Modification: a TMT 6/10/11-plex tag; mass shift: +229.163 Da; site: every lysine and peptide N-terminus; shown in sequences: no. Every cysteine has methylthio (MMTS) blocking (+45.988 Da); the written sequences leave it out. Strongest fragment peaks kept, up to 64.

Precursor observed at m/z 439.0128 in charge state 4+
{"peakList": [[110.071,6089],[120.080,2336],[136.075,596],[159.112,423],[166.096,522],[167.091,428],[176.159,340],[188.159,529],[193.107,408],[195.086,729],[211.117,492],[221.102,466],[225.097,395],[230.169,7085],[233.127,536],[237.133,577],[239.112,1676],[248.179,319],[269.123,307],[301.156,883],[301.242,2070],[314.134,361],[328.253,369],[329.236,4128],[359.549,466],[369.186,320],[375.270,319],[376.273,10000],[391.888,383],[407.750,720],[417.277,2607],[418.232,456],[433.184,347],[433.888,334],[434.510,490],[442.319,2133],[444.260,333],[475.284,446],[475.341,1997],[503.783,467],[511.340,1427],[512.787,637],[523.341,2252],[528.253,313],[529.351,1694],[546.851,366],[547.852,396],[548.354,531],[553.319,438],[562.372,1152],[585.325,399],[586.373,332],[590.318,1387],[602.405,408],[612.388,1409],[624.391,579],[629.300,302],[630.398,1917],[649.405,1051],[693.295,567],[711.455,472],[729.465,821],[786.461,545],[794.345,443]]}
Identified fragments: 376.273 y1 +K, 475.341 y2 +V, 562.372 y3 +S, 649.405 y4 +S, 786.461 y5 +H, 444.260 y6++ +T, 512.787 y7++ +H, 329.236 b1 +V, 442.319 b2 +L, 529.351 b3 +S, 630.398 b4 +T, 729.465 b5 +V, 503.783 y7-H2O++, 553.319 y8-H2O++, 511.340 b3-H2O, 612.388 b4-H2O, 711.455 b5-H2O, 475.284 b7-H2O++, 301.242 a1, 602.405 a4, 434.510 p-H2O++++, 211.117 int(HT-CO), 221.102 int(HT-H2O), 225.097 int(HS), 237.133 int(VH), 239.112 int(HT), 110.071 imm H, 230.169 whole tag
Leading candidate: VLSTVHTHSSVK
Certainty: confident
PTMs: only the fixed ones; Molecular formula: C72[13C]8H135N19[15N]2O22; Theoretical neutral mass: 1752.0300 Da; Precursor error: -4.5 ppm; Cleavages seen: 11 of 11; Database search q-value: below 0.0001; Observed mass: 1752.022 Da; Residues the ladder does not order: none

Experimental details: The study covers Mus musculus and Rattus norvegicus. The digest was prepared with trypsin. The instrument used was Q Exactive HF.